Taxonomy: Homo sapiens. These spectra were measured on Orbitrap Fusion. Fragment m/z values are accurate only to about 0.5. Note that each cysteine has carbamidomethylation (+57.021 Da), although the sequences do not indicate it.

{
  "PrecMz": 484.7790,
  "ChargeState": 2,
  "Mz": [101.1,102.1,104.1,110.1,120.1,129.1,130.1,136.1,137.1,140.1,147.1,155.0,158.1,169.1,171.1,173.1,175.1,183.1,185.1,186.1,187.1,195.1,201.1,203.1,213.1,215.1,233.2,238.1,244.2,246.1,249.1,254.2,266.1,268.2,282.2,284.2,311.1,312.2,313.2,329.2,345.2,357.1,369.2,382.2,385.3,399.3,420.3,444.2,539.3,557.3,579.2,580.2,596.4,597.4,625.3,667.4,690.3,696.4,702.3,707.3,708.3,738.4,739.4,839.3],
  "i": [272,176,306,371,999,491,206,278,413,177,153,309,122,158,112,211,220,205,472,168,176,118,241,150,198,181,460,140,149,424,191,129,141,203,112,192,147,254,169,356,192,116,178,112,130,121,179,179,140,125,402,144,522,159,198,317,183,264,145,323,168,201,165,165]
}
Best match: ETAAGGLTLK(+8) (99%)
Mods: a heavy SILAC label on K10 | Formula: C35[13C]6H73N9[15N]2O15 | Precursor mass error: +0.5 ppm | From protein: Symplekin (SYMPK, Q92797) | Residues: 1230-1239 | Species: Homo sapiens | Neutral mass: 967.543 Da | Residues whose order the peaks leave open: G6-L7
Peak identities: 155.0 is y1; 268.2 is y2; 369.2 is y3; 539.3 is y5; 596.4 is y6; 667.4 is y7; 738.4 is y8; 839.3 is y9; 420.3 is y9(2+); 137.1 is y1-18; 213.1 is b2-18; 284.2 is b3-18; 203.1 is a2; 345.2 is a4; 597.4 is y6 M+1